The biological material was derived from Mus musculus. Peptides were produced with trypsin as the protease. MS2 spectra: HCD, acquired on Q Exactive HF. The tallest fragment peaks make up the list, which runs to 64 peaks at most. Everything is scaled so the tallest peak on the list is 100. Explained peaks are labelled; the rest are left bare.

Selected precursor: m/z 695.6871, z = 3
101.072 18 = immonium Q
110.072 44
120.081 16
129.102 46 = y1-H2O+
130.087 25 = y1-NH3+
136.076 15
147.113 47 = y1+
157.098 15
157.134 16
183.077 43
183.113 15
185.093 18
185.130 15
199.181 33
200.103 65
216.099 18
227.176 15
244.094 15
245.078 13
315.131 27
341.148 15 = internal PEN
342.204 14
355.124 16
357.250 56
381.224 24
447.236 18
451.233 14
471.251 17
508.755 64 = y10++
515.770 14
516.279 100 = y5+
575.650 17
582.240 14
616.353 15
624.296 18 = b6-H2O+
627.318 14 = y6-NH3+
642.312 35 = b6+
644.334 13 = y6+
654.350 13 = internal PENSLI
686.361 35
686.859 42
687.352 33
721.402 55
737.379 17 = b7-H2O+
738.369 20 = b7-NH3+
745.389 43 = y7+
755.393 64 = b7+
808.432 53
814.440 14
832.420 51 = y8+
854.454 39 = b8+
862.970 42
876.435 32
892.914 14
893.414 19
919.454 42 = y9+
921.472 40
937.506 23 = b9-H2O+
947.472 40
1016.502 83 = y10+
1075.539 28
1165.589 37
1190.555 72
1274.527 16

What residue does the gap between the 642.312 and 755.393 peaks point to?
The distance between the peaks is 113.081, which fits the residue mass of leucine or isoleucine (L/I), 113.084.

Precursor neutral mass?
2084.039 Da, where the mass equals 3 times (m/z − 1.00728).

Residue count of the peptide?
20 residues long.

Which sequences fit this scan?
TPENSLIVTNPSSTQPNSAK
Posterior probability: 99%
Alternative assignments: n/a
Further peaks fit a co-eluting peptide: LLDELSPATAPHK (2+), giving b2+ 227.176, b3+ 342.204, y3+ 381.224, y7+ 721.402, y8+ 808.432, y11+ 1165.589